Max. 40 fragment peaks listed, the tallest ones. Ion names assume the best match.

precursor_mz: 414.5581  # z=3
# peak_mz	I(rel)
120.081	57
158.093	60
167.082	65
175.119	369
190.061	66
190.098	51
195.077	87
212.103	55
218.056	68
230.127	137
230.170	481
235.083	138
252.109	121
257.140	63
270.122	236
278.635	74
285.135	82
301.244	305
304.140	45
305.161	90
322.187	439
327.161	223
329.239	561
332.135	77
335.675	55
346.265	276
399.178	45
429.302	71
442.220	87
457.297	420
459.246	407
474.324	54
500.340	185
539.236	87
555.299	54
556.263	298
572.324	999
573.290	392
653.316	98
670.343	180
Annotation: 120.08 imm. F | 158.09 y1-NH3 | 175.12 y1 | 212.10 PN internal | 230.13 y3^2 | 230.17 cleaved tag | 252.11 NH internal | 257.14 HF-CO internal | 278.64 y4-NH3^2 | 285.14 HF internal | 301.24 a1 | 305.16 y2-NH3 | 322.19 y2 | 327.16 y5-NH3^2 | 329.24 b1 | 335.68 y5^2 | 399.18 NHF internal | 429.30 a2 | 442.22 y3-NH3 | 457.30 b2 | 459.25 y3 | 555.30 b3-NH3 | 556.26 y4-NH3 | 572.32 b3 | 573.29 y4 | 653.32 y5-NH3 | 670.34 y5
Peptide: [TMT6plex]-VQDPNHFR (0.99)
Explained intensity: 81%
Protein match: glycerol kinase (Gk2, Q961K9)
Protein positions: 150-157
Taxon: Drosophila melanogaster
Precursor neutral mass: 1240.652 Da

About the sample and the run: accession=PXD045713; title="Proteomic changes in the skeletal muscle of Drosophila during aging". Species: Drosophila melanogaster. The peptides result from digestion with trypsin. Instrument: Orbitrap Fusion (fragmentation by HCD).